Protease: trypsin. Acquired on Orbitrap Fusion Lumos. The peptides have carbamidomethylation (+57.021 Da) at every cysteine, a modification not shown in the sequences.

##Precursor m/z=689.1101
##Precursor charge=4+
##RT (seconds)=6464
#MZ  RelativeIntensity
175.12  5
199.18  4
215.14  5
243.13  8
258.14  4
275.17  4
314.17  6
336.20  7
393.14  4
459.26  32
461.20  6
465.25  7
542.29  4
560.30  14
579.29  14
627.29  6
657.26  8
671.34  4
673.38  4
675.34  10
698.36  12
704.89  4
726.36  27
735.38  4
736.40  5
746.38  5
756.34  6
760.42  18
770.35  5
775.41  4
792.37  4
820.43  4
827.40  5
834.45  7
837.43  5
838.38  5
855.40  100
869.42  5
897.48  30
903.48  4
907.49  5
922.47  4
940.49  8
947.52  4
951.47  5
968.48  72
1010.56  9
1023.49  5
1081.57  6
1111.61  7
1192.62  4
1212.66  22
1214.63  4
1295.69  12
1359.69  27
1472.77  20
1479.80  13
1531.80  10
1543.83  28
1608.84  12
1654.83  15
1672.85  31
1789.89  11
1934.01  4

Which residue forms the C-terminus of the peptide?
Residue: lysine (K).

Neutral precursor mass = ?
The m/z less the proton mass (1.00728), all multiplied by 4, is 2752.411 Da.

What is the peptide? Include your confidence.
VVHENFEIIEALM[Oxidation]TTIHSITPSQK (very high)

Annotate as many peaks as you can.
215.14 int(TI); 243.13 int(EI); 258.14 y2-NH3; 275.17 y2; 314.17 int(IEA); 336.20 b3; 459.26 y4; 461.20 int(EALM[Oxidation]); 465.25 b4; 542.29 y5-H2O; 560.30 y5; 579.29 b5; 671.34 y12-H2O^2; 673.38 y6; 698.36 a6; 726.36 b6; 760.42 y7; 827.40 a7; 838.38 b7-NH3; 855.40 b7; 897.48 y8; 940.49 a8; 951.47 b8-NH3; 968.48 b8; 1010.56 y9; 1081.57 b9; 1111.61 y10; 1212.66 y11; 1295.69 y12-CH4SO; 1359.69 y12; 1472.77 y13; 1654.83 y15-H2O; 1672.85 y15